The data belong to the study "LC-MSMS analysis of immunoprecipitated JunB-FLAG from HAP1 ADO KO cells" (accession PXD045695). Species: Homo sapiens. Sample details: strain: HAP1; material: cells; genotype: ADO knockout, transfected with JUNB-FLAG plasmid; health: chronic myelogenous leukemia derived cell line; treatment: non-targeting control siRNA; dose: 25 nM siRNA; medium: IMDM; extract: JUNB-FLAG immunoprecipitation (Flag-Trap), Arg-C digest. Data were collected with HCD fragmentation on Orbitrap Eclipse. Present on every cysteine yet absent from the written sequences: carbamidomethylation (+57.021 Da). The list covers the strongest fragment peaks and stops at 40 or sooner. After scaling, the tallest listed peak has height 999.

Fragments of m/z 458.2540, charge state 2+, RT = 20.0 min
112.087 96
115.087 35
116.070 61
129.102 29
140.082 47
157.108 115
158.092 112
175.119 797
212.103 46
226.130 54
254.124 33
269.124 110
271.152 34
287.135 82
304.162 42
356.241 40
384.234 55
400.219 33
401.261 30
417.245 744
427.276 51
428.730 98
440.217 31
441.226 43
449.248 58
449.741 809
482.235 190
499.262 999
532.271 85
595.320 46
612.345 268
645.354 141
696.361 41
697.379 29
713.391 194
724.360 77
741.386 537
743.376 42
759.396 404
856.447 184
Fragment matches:
- 175.119: y1
- 304.162: y2
- 417.245: y3
- 532.271: y4
- 645.354: y5
- 759.396: y6
- 271.152: b2
- 384.234: b3
- 499.262: b4
- 612.345: b5
- 741.386: b6
- 157.108: y1-H2O
- 158.092: y1-NH3
- 287.135: y2-NH3
- 400.219: y3-NH3
- 254.124: b2-NH3
- 482.235: b4-NH3
- 595.320: b5-NH3
- 724.360: b6-NH3
- 356.241: a3
- 713.391: a6
- 449.248: prec-H2O++
- 449.741: prec-NH3++
- 112.087: R-NH3 immonium
Peptide candidates:
1. RNLDIER	0.95
PTMs: none; Calculated mass: 914.4934 Da; Cleavages seen: 6 of 6; Observed mass: 914.493 Da